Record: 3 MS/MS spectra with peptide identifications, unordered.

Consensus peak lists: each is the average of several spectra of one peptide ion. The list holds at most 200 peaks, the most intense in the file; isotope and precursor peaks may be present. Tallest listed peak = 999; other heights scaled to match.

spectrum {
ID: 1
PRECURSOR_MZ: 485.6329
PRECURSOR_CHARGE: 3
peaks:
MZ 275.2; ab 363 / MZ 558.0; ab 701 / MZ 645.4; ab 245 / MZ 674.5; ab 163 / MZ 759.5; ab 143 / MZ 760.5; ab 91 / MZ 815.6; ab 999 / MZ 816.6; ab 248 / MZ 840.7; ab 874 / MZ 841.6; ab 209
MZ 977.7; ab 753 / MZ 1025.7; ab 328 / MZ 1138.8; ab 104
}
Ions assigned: y10 2+ at 558.0 | a7 at 674.5 | b8 at 759.5 | b8 13C at 760.5 | y8 at 840.7 | y8 13C at 841.6 | y9 at 977.7
Candidate: GIAVHHSGLLPIIK
Assignment confidence: 90%
Formula: C68H115N19O16
Share of listed intensity explained: 56%
Bond coverage: 4 of 13
Residues the ladder does not order: G1-V4, S7-G8, L9-K14

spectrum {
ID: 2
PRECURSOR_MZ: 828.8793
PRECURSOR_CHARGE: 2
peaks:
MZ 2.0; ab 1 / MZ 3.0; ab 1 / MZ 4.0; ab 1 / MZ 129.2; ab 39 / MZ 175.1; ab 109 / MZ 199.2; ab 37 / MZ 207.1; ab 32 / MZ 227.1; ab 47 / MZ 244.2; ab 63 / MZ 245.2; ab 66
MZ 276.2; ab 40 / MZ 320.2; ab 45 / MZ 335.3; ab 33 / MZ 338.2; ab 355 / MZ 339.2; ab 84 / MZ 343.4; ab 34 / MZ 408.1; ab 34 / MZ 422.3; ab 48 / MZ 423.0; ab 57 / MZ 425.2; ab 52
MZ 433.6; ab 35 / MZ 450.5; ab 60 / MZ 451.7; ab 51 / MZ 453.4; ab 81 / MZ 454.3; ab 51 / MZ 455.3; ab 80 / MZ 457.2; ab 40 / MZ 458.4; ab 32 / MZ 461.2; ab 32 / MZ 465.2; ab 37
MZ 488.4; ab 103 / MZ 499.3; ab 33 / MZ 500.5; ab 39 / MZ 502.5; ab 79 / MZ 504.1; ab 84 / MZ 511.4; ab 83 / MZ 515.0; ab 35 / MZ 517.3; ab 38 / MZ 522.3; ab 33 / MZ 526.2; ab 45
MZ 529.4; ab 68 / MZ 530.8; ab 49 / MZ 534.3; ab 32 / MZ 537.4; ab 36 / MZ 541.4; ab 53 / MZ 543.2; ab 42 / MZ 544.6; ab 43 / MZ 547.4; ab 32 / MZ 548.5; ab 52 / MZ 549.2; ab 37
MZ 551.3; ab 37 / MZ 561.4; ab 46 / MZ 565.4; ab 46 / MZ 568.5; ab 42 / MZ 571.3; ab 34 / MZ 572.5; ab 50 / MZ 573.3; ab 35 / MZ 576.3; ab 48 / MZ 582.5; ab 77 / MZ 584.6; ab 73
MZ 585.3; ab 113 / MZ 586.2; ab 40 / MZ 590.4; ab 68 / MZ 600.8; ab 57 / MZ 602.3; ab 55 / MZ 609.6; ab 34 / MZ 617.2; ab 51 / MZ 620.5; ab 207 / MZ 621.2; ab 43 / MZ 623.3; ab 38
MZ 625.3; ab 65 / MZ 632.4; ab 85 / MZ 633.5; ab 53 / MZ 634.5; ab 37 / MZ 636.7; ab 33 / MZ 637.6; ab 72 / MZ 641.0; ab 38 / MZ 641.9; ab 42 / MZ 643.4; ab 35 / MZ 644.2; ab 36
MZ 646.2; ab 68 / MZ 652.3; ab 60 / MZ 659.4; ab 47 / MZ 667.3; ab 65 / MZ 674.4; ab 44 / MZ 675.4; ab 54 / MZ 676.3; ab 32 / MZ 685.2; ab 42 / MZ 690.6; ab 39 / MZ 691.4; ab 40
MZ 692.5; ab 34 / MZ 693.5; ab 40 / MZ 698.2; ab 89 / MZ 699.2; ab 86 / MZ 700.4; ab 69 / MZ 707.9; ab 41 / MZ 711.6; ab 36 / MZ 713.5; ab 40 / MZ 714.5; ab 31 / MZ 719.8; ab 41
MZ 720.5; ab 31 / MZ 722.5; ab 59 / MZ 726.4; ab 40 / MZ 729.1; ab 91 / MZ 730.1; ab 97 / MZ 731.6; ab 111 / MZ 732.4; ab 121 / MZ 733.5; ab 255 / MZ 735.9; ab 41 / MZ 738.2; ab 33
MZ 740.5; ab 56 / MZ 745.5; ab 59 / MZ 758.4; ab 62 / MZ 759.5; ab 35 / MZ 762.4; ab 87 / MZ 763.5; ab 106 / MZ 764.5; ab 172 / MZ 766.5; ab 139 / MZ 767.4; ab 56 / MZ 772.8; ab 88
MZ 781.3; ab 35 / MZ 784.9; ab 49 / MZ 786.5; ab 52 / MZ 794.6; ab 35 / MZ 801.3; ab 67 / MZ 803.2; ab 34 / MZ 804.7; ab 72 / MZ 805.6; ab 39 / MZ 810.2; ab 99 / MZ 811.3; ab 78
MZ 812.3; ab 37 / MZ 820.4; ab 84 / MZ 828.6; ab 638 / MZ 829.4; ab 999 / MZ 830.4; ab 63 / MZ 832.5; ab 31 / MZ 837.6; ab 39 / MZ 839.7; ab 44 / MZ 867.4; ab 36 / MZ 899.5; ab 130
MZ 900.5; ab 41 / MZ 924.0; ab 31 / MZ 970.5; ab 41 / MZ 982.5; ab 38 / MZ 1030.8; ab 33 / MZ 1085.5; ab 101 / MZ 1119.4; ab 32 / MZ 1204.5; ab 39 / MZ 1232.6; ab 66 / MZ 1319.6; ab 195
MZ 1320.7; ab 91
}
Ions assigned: y1 at 175.1 | y2 or b3 at 338.2 | b4 at 425.2 | y3 at 453.4 | y5 at 625.3 | b6 at 659.4 | b7 at 758.4 | b7 13C at 759.5 | y6 at 762.4 | y7 at 899.5 | y7 13C at 900.5 | y9 at 1085.5 | b11 at 1204.5 | y10 at 1232.6 | y11 at 1319.6 | y11 13C at 1320.7
Candidate: ISHSFSVHHGDDYR
Assignment confidence: 99%
Formula: C72H101N23O23
Share of listed intensity explained: 15%
Bond coverage: 9 of 13
Residues the ladder does not order: I1-H3, G10-D11, D12-Y13

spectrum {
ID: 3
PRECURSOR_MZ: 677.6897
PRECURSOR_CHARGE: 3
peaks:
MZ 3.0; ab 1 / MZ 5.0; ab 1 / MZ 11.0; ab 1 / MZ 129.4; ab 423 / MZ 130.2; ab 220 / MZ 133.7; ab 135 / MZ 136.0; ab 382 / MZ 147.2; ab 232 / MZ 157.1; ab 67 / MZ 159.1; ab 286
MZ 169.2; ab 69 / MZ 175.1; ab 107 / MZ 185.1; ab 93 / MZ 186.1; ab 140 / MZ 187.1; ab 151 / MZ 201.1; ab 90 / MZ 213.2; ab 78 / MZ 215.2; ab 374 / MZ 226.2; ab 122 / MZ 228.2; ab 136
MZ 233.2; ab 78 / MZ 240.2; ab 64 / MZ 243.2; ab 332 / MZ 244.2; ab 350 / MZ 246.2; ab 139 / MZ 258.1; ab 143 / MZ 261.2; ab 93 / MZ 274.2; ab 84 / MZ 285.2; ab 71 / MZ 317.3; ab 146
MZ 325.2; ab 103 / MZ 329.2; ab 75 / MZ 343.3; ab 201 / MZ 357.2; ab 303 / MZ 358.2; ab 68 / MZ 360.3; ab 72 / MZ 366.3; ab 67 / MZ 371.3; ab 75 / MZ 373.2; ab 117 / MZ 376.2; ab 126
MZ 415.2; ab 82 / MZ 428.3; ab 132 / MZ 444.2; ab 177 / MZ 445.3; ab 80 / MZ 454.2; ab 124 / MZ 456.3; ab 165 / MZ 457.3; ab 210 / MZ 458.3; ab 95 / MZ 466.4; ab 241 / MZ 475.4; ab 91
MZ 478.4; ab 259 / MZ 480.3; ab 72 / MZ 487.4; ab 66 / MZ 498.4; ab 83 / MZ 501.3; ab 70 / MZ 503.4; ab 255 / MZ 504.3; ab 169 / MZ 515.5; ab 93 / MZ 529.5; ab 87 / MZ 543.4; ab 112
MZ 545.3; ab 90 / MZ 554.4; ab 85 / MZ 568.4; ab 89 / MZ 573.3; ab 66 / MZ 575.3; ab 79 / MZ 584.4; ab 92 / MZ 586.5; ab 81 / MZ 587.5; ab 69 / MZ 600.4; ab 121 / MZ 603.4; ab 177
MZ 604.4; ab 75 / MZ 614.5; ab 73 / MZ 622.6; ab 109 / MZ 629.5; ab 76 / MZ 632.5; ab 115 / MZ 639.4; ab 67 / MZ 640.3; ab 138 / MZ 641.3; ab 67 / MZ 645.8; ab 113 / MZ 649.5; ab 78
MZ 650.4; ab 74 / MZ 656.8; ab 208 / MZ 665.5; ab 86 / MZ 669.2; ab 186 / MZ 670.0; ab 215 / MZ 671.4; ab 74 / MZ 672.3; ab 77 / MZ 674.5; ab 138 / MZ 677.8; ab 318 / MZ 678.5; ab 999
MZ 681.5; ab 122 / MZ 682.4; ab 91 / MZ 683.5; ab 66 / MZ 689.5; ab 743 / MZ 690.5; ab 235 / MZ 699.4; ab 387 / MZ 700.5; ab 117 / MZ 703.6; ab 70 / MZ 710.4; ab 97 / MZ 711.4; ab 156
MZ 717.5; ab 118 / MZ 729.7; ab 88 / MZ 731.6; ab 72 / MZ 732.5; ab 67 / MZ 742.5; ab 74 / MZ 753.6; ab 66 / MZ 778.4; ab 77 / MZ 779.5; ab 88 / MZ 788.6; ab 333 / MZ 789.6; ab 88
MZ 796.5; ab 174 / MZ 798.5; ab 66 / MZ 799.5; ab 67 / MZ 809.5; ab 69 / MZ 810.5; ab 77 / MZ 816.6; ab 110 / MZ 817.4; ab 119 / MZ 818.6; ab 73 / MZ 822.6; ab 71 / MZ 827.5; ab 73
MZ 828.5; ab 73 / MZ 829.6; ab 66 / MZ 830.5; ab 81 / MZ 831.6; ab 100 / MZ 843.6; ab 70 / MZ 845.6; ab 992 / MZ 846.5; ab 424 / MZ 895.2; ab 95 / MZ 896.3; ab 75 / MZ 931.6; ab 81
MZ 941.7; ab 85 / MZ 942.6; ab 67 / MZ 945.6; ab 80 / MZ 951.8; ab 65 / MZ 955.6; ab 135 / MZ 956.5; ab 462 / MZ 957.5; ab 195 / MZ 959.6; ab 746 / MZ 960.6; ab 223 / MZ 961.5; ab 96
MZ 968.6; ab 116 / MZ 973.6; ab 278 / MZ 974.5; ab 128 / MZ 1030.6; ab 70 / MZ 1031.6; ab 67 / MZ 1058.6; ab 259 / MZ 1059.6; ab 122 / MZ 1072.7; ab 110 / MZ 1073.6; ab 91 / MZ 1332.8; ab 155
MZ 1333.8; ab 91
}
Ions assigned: y1-NH3 at 130.2 | imm Y at 136.0 | y1 at 147.2 | imm W at 159.1 | a2 at 215.2 | b2 at 243.2 | y2 at 246.2 | y3 at 317.3 | a3 at 329.2 | b3 at 357.2 | b3 13C at 358.2 | a4 at 428.3 | b4 at 456.3 | b8 2+ at 480.3 | y9 2+ at 487.4 | y4 at 503.4 | b5 at 584.4 | y5-H2O at 614.5 | b11 2+ at 622.6 | y5 at 632.5 | y6 at 689.5 | y6 13C at 690.5 | b6 at 699.4 | b7-H2O at 778.4 | b7-NH3 or y14-H2O 2+ at 779.5 | y7 or y14 2+ at 788.6 | b7 at 796.5 | y8-H2O at 827.5 | y8-NH3 at 828.5 | y8 at 845.6 | y8 13C at 846.5 | y16 2+ at 895.2 | a8 at 931.6 | y17 2+ or b8 at 959.6 | y9 at 973.6 | y9 13C at 974.5 | b9 at 1058.6 | b9 13C at 1059.6 | y10 at 1072.7 | y10 13C at 1073.6 | y12 at 1332.8 | y12 13C at 1333.8
Candidate: IENVKDPYVQGVGEWAVK
Assignment confidence: 99%
Formula: C93H143N23O28
Share of listed intensity explained: 42%
Bond coverage: 16 of 17
Residues the ladder does not order: I1-E2

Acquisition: In terms of species, the sample is from Zea mays. Fragmentation was carried out by HCD. The fragment scans are low resolution (about ±0.5 m/z).